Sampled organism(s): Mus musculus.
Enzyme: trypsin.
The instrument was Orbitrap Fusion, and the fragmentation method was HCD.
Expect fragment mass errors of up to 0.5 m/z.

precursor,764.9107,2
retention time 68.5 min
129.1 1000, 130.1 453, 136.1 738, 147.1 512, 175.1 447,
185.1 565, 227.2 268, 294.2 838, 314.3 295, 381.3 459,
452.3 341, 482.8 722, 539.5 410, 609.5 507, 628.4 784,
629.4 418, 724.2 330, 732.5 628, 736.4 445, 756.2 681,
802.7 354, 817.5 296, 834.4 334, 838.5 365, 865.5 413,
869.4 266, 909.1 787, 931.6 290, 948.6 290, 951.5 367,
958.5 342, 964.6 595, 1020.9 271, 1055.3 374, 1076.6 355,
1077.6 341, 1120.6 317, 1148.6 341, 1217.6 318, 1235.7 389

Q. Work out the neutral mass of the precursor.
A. M = (m/z − 1.00728) × 2 = 1527.807 Da.

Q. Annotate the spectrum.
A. 147.1 [y1] | 452.3 [y4] | 1120.6 [y10] | 1235.7 [y11] | 736.4 [b6] | 865.5 [b7] | 964.6 [b8] | 482.8 [b8^2+] | 539.5 [b9^2+] | 1148.6 [b10] | 129.1 [y1-H2O] | 294.2 [y2 or b2] | 381.3 [y3 or a3] | 756.2 [prec-H2O^2+]

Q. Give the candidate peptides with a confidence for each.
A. HRDLVDEVLASFK
Estimated confidence: 99%

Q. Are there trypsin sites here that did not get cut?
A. 1 altogether: after R2.